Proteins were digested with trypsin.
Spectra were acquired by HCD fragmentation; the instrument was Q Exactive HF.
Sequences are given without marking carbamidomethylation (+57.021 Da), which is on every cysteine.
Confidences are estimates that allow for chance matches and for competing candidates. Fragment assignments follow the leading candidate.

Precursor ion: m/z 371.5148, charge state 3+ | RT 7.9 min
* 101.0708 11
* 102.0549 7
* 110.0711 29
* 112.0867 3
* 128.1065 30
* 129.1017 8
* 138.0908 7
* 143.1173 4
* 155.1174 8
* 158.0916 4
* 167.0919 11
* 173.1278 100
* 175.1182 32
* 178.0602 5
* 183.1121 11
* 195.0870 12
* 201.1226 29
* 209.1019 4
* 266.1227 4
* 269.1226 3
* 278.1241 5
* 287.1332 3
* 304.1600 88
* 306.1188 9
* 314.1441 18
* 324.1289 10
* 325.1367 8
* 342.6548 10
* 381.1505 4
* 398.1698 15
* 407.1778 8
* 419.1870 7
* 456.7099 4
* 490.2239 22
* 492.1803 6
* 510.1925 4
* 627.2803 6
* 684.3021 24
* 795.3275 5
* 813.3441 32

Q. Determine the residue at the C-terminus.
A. Arginine, written R.

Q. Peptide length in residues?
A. 10 residues in total.

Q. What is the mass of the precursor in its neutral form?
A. 1111.523 Da, where the mass equals 3 times (m/z − 1.00728).

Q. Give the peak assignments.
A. 175.1182 -> y1 | 304.1600 -> y2 | 419.1870 -> y3 | 490.2239 -> y4 | 627.2803 -> y5 | 314.1441 -> y5²⁺ | 684.3021 -> y6 | 342.6548 -> y6²⁺ | 813.3441 -> y7 | 407.1778 -> y7²⁺ | 456.7099 -> y8²⁺ | 201.1226 -> b2 | 158.0916 -> y1-NH3 | 287.1332 -> y2-NH3 | 795.3275 -> y7-H2O | 398.1698 -> y7-H2O²⁺ | 183.1121 -> b2-H2O | 173.1278 -> a2 | 167.0919 -> internal GH-CO | 195.0870 -> internal GH | 209.1019 -> internal HA | 266.1227 -> internal GHA | 306.1188 -> internal EGH-H2O | 324.1289 -> internal EGH | 381.1505 -> internal GHAD | 102.0549 -> imm E | 110.0711 -> imm H | 112.0867 -> imm R-NH3

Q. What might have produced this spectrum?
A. {"VTVEGHADER": 0.99}

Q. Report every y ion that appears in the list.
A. y1, y2, y3, y4, y5, y6, y7 and y8.

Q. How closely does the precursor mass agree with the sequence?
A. Using the theoretical m/z of 371.5159, one obtains an error of -2.9 ppm.

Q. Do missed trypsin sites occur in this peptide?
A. None present.

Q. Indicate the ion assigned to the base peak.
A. For m/z 173.1278, the assignment is a2: the first 2 residues (VT), charge 1+, minus CO.